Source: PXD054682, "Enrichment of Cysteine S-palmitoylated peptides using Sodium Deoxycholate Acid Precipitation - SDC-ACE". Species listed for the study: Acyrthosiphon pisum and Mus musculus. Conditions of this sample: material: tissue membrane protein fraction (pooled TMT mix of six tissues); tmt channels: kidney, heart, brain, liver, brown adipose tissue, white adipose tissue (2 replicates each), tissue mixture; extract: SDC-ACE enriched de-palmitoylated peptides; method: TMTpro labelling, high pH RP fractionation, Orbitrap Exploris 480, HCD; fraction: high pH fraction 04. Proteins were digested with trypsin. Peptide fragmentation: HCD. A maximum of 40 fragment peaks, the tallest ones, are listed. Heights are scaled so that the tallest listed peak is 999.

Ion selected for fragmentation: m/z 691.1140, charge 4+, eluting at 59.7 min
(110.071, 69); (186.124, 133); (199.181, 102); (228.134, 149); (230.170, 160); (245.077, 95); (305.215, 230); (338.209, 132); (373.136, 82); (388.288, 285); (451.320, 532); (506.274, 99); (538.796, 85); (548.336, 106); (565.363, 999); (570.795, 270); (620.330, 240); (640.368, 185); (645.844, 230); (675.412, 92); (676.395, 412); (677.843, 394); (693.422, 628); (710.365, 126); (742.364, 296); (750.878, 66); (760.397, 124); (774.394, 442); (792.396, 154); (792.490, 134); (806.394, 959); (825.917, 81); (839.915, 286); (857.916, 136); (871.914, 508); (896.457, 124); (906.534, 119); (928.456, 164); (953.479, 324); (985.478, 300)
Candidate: GRM[Oxidation]SMK[TMTpro]EVDEQMLNVQNK[TMTpro]
ID confidence: low
Other possibilities: GRMSM[Oxidation]K[TMTpro]EVDEQMLNVQNK[TMTpro] (low)
The site of the modification is ambiguous.
Measured neutral mass: 2760.427 Da
Annotation (top candidate):
(110.071, 69) <?>; (186.124, 133) <?>; (199.181, 102) <?>; (228.134, 149) <int LN>; (230.170, 160) <?>; (245.077, 95) <int DE>; (305.215, 230) <intact tag>; (338.209, 132) <?>; (373.136, 82) <int DEQ>; (388.288, 285) <?>; (451.320, 532) <y1>; (506.274, 99) <b6++>; (538.796, 85) <?>; (548.336, 106) <y2-NH3>; (565.363, 999) <y2>; (570.795, 270) <b7++>; (620.330, 240) <b8++>; (640.368, 185) <?>; (645.844, 230) <?>; (675.412, 92) <y3-H2O>; (676.395, 412) <y3-NH3>; (677.843, 394) <b9++>; (693.422, 628) <y3>; (710.365, 126) <?>; (742.364, 296) <b10++>; (750.878, 66) <?>; (760.397, 124) <?>; (774.394, 442) <?>; (792.396, 154) <?>; (792.490, 134) <y4>; (806.394, 959) <b11++>; (825.917, 81) <?>; (839.915, 286) <?>; (857.916, 136) <?>; (871.914, 508) <b12++>; (896.457, 124) <?>; (906.534, 119) <y5>; (928.456, 164) <b13++>; (953.479, 324) <?>; (985.478, 300) <b14++>